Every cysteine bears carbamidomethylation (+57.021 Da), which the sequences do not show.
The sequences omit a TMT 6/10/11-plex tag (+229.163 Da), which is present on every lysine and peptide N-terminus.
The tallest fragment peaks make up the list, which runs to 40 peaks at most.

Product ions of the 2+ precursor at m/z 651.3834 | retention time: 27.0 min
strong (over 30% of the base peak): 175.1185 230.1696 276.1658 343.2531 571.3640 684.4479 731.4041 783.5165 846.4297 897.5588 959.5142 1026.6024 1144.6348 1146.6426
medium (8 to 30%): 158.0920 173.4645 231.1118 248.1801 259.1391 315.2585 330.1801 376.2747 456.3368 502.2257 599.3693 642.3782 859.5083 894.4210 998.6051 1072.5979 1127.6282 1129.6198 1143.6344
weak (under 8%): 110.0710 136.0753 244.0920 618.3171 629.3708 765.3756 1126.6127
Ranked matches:
- LIDLVNETR, 0.99
PTMs: only the fixed ones
Chemical formula: C54[13C]4H101N14[15N]O18
Calculated mass: 1300.7554 Da
Matched intensity: 72%
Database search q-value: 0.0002
Protein: Glycogen debranching enzyme (CTHT_0056040, G0SC60)
Residues: 721-729
Species: Chaetomium thermophilum
Residues whose order the peaks leave open: none
Fragment assignments:
y1 175.12
y2 276.17
y5 618.32
y6 731.40
y7 846.43
y8 959.51
b1 343.25
b2 456.34
b3 571.36
b4 684.45
b5 783.52
b6 897.56
b7 1026.60
y1-NH3 158.09
y2-NH3 259.14
y4-NH3 502.23
a1 315.26
a7 998.61
precursor-H2O²⁺ 642.38
internal NE 244.09
tag ion 230.17

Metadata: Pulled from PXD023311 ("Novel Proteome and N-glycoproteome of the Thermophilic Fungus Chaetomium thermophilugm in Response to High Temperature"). Organism: Thermochaetoides thermophila. Experimental condition: strain: CGMCC 3.17990; material: mycelium; medium: CCM medium; time: 3 days growth; temperature: 30, 50 and 55 °C mixed in one TMT set; fraction: 3. Digested with trypsin. Fragmentation was carried out by HCD, with Q Exactive Plus as the instrument.